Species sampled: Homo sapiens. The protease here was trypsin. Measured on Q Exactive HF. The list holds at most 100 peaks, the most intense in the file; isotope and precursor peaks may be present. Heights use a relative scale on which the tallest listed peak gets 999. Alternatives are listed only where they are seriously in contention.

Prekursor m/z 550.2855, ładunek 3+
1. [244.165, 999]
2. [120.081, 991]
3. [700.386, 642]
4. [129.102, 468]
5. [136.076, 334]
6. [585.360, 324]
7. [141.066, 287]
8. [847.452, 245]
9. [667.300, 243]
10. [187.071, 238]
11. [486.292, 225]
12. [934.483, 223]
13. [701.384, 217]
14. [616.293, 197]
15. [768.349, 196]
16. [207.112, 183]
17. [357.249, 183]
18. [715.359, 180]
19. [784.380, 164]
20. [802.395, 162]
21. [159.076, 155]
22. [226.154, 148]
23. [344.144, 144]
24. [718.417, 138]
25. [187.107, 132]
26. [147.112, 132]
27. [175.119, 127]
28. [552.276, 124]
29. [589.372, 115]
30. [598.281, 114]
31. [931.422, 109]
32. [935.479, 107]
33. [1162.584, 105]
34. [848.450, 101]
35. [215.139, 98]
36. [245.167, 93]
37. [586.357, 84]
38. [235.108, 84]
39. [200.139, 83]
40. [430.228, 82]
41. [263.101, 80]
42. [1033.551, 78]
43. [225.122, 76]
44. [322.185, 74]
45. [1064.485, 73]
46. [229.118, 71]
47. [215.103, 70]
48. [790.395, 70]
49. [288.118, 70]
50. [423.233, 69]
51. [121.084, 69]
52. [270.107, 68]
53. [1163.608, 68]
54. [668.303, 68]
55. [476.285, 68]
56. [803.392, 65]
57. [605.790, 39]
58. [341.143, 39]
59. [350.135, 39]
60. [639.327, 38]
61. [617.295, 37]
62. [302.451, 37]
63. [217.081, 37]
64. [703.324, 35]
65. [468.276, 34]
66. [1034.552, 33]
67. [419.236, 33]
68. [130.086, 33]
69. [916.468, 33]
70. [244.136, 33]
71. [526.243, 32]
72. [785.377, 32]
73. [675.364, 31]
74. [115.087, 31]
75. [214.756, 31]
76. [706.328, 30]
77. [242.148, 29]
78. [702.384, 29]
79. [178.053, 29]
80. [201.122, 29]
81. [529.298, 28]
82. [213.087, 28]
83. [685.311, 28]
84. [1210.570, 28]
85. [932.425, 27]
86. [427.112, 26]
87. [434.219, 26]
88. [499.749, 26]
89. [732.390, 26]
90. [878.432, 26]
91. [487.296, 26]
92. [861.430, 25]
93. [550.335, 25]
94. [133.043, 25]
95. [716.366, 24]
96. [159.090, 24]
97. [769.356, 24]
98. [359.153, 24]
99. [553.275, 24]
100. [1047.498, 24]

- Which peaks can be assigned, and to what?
  y(1)	147.112
y(2)	244.165
y(3)	357.249
y(4)	486.292
y(5)	585.360
y(6)	700.386
y(7)	847.452
y(8)	934.483
y(9)	1033.551
y(10)	1162.584
b(2)	187.071
b(3)	288.118
b(4)	359.153
b(6)	616.293
b(7)	715.359
b(8)	802.395
b(10)	1064.485
y(1)-18	129.102
y(1)-17	130.086
y(2)-18	226.154
y(4)-18	468.276
y(8)-18	916.468
b(3)-18	270.107
b(4)-18	341.143
b(6)-18	598.281
b(8)-18	784.380
a(2)	159.076
VS internal	187.107
AK internal	200.139
EV-28 internal	201.122
SF-28 internal	207.112
DV internal	215.103
DT internal	217.081
EV internal	229.118
SF internal	235.108
FD internal	263.101
DVE internal	344.144
SFD internal	350.135
TAKE internal	430.228
F immonium	120.081
F immonium M+1	121.084
y(2) M+1	245.167
y(4) M+1	487.296
b(6) M+1	617.295
y(6) M+1	701.384
y(6) M+2	702.384
b(7) M+1	716.366
b(8)-18 M+1	785.377
b(8) M+1	803.392
y(7) M+1	848.450
y(8) M+1	935.479
y(9) M+1	1034.552

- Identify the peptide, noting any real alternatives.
  ADTAKEVSFDVELPK
Certainty: very high

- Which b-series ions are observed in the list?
  b2, b3, b4, b6, b7, b8 and b10.

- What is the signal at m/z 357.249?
  The annotation at m/z 357.249 is y(3), which stands for the last 3 residues (LPK), charge 1+.

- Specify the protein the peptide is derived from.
  Inter-alpha-trypsin inhibitor heavy chain H3 (ITIH3, Q06033), residues 71 to 85.

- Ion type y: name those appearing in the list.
  y1, y2, y3, y4, y5, y6, y7, y8, y9 and y10.